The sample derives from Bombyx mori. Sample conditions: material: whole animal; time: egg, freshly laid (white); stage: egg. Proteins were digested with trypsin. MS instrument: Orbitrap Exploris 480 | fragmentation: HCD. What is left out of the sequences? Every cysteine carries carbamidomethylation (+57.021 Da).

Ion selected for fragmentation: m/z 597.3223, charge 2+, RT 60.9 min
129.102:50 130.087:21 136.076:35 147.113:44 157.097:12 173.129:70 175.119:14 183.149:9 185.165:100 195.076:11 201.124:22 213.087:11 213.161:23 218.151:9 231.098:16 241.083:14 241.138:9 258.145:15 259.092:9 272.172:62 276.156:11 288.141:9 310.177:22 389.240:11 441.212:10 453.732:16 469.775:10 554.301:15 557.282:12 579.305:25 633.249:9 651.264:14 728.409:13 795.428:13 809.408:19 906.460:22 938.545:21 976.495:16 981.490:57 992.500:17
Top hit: VIGEYETAIAK - more likely than not
Observed mass: 1192.630 Da
Marked peaks: 129.102 -> y1-H2O | 130.087 -> y1-NH3 | 136.076 -> imm(Y) | 147.113 -> y1 | 185.165 -> a2 | 201.124 -> y2-NH3 | 213.087 -> int ET-H2O | 213.161 -> b2 | 218.151 -> y2 | 231.098 -> int ET | 453.732 -> y8-H2O 2+ | 795.428 -> y7 | 906.460 -> y8-H2O | 976.495 -> b9 | 981.490 -> y9